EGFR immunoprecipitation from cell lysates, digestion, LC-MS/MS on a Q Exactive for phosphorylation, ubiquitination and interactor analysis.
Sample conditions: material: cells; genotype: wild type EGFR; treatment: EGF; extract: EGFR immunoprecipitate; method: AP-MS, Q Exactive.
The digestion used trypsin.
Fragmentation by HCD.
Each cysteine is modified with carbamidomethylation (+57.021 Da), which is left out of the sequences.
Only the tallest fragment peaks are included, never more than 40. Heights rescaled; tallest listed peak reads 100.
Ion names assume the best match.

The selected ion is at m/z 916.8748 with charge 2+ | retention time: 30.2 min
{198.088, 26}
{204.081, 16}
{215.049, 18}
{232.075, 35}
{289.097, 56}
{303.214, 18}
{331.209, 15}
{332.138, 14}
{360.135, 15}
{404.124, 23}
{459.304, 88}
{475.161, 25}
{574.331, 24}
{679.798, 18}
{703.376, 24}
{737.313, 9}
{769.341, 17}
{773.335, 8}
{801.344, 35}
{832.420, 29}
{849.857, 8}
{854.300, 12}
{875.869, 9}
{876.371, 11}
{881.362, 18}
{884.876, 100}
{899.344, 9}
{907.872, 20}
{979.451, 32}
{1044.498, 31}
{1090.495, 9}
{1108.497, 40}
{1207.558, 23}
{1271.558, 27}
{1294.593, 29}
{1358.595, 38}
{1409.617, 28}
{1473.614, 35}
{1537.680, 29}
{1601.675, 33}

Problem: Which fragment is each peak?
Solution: 303.214: y2 +RK, 459.304: y4 +GV, 574.331: y5 +D, 703.376: y6 +E, 832.420: y7 +E, 979.451: y8 +M[Oxidation], 1108.497: y9 +E, 1271.558: y10 +Y, 1358.595: y11 +S, 679.798: y11^2, 1473.614: y12 +D, 737.313: y12^2, 1601.675: y14 +GA, 801.344: y14^2, 881.362: y15^2 +C, 232.075: b2 +AC, 289.097: b3 +G, 360.135: b4 +A, 475.161: b5 +D, 854.300: b8 +SYE, 1044.498: y9-CH4SO, 1090.495: y9-H2O, 1207.558: y10-CH4SO, 1294.593: y11-CH4SO, 1409.617: y12-CH4SO, 1537.680: y14-CH4SO, 769.341: y14-CH4SO^2, 204.081: a2, 332.138: a4, 884.876: precursor-CH4SO^2, 907.872: precursor-H2O^2, 404.124: int. CGAD

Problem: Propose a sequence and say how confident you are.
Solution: ACGADSYEM[Oxidation]EEDGVRK 99%

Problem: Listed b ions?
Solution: b2, b3, b4, b5 and b8.